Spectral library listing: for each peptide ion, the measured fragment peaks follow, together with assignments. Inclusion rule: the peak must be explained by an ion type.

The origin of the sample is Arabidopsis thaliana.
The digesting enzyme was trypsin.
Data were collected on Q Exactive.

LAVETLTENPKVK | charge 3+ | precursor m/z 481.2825
815.465=100% = y7
1029.592=49% = y9
714.411=31% = y6
928.547=26% = y8
1158.632=21% = y10
579.828=21% = y10^2
570.816=20% = y10-H2O^2
664.868=19% = y12^2
629.358=19% = y11^2
585.374=17% = y5
506.294=17% = y9-H2O^2
515.307=11% = y9^2
590.322=8% = b11-NH3^2
P(correct): 99%

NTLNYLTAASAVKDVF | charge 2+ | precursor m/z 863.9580
1398.729=100% = y13
1121.623=88% = y11
1008.539=72% = y10
1284.685=40% = y12
1462.760=40% = b14
508.275=36% = y4
606.292=36% = b5
765.416=36% = y7
907.498=36% = y9
731.880=27% = b14^2
443.230=20% = b4
722.873=19% = b14-H2O^2
702.346=19% = b6-NH3
329.180=16% = b3
836.453=16% = y8
678.380=13% = y6
1049.518=10% = b10
P(correct): 99%

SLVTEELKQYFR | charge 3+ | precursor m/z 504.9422
607.314=100% = y9^2
656.848=94% = y10^2
741.406=55% = y5
1112.575=50% = y8
983.532=48% = y7
613.309=44% = y4
854.491=42% = y6
556.792=25% = y8^2
547.786=15% = y8-H2O^2
647.841=14% = y10-H2O^2
598.313=12% = y9-H2O^2
492.266=11% = y7^2
P(correct): 99%